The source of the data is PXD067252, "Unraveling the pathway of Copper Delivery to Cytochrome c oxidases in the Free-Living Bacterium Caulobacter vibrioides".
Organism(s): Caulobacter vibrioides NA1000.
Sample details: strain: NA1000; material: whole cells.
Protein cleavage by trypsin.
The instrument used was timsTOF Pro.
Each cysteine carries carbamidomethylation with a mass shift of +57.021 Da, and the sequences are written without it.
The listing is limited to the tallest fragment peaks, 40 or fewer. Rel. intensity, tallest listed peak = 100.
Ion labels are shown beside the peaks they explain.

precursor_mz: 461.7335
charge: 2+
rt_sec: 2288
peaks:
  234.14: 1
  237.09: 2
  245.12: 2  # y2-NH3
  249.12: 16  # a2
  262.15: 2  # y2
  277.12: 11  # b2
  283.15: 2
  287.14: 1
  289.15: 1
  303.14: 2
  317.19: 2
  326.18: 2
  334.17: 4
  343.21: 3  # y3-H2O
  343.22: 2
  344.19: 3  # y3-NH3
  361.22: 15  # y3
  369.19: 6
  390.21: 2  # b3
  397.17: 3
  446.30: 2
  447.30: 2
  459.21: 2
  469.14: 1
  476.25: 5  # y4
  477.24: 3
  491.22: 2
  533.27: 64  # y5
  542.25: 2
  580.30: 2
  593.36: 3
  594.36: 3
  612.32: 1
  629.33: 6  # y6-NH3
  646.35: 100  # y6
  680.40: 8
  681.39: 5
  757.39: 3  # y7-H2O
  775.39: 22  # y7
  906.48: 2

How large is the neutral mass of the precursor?
With 1.00728 as the proton mass, (m/z − 1.00728) × 2 = 921.452 Da.

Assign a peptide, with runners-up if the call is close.
FELGDVSR
Probability correct: 99%

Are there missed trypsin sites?
No, none.

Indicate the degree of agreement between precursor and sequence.
Calculated m/z 461.7351 implies an error of -3.4 ppm.

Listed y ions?
y2, y3, y4, y5, y6 and y7.

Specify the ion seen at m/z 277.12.
m/z 277.12 is b2: the first 2 residues (FE), charge 1+.